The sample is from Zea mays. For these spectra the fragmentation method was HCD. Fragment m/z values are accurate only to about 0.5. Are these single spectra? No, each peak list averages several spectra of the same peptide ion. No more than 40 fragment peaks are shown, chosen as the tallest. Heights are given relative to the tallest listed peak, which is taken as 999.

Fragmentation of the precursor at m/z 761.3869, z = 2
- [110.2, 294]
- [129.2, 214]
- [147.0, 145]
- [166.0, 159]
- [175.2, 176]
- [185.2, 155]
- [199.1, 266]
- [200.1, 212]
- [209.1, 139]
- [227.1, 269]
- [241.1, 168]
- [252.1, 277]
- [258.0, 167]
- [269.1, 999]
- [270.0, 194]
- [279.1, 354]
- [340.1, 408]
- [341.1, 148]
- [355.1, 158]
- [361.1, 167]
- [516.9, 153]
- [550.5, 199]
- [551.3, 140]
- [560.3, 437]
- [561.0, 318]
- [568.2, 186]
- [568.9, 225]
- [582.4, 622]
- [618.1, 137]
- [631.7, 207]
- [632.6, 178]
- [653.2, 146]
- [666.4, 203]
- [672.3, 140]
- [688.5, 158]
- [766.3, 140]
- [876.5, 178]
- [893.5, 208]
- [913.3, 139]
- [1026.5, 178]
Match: MHAQNAIM[Oxidation]LHVLGA (prob. 0.99)
Formula: C65H108N20O18S2
Monoisotopic mass: 1520.7592 Da
Fragment ions:
- 269.1: b2
- 582.4: b5 or b10^2
- 340.1: b3
- 110.2: Imm-H
- 1026.5: b9
- 241.1: a2
- 688.5: b12^2
- 653.2: b6
- 147.0: y2
- 766.3: b7
- 913.3: b8